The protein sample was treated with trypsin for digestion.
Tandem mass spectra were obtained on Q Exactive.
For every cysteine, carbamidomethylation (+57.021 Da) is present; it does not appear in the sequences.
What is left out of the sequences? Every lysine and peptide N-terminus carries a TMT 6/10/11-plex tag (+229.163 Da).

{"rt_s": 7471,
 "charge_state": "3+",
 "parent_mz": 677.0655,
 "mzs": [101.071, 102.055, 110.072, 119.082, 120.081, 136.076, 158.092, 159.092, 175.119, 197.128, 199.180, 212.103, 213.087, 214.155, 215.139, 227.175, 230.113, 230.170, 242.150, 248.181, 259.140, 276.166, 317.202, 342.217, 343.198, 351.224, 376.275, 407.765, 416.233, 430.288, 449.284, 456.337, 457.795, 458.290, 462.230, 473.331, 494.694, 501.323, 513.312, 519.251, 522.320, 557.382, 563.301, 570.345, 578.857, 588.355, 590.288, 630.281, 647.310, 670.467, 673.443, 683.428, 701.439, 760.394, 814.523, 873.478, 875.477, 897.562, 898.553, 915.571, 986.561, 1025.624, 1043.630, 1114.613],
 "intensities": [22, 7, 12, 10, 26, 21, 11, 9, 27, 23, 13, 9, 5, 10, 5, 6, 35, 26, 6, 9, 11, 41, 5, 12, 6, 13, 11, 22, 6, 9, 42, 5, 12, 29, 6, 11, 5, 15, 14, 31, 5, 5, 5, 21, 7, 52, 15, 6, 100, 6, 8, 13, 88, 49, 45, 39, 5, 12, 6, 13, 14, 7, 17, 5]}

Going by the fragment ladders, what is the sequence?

The neutral mass is 2028.175 Da for the 3+ precursor at m/z 677.0655.

We read the y series from the C-terminus, starting from water plus a proton (19.018):
y1 175.119: +156.101 = R
y2 276.166: +101.047 = T
y? 462.230: +186.064 = maybe W, or A + D, or E + G; order not shown
y? 519.251: +57.021 = G
y? 590.288: +71.037 = A
y? 647.310: +57.022 = G
y? 760.394: +113.084 = L/I
y? 873.478: +113.084 = L/I
y? 986.561: +113.083 = L/I
y? 1114.613: +128.052 = Q
From the last y ion to the whole peptide (MH+): 914.57 = residues not identified by this step

Here is the b series, read from the N-terminus and starting from a proton (1.007):
b1 317.202: +316.195 = S with the terminal +229.16
b2 430.288: +113.086 = L/I
b3 501.323: +71.035 = A
b4 588.355: +87.032 = S
b5 701.439: +113.084 = L/I
b6 814.523: +113.084 = L/I
b7 915.571: +101.048 = T
b8 1043.630: +128.059 = Q

That gives SLASLLTQLLLGAG{186.064}TR; these steps do not settle the rest. L is written for L/I.

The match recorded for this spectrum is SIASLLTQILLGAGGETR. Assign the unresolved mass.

186.064 Da is GE, whose residues add up to 186.064.
Calculated mass 2028.178 Da; observed 2028.175 Da.

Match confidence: secure, 99%
Annotation: 101.071 is Imm-Q | 102.055 is Imm-E | 158.092 is y1-NH3 | 175.119 is y1 | 197.128 is internal-LT-H2O | 199.180 is internal-LL-CO | 212.103 is internal-TQ-H2O | 214.155 is internal-QI-CO | 215.139 is internal-LT | 227.175 is internal-LL | 230.113 is internal-TQ | 230.170 is intact tag | 242.150 is internal-QI | 259.140 is y2-NH3 | 276.166 is y2 | 317.202 is b1 | 343.198 is internal-LTQ | 430.288 is b2 | 462.230 is y4 | 473.331 is a3 | 501.323 is b3 | 519.251 is y5 | 570.345 is b4-H2O | 588.355 is b4 | 590.288 is y6 | 630.281 is y7-NH3 | 647.310 is y7 | 673.443 is a5 | 683.428 is b5-H2O | 701.439 is b5 | 760.394 is y8 | 814.523 is b6 | 873.478 is y9 | 897.562 is b7-H2O | 915.571 is b7 | 986.561 is y10 | 1025.624 is b8-H2O | 1043.630 is b8 | 1114.613 is y11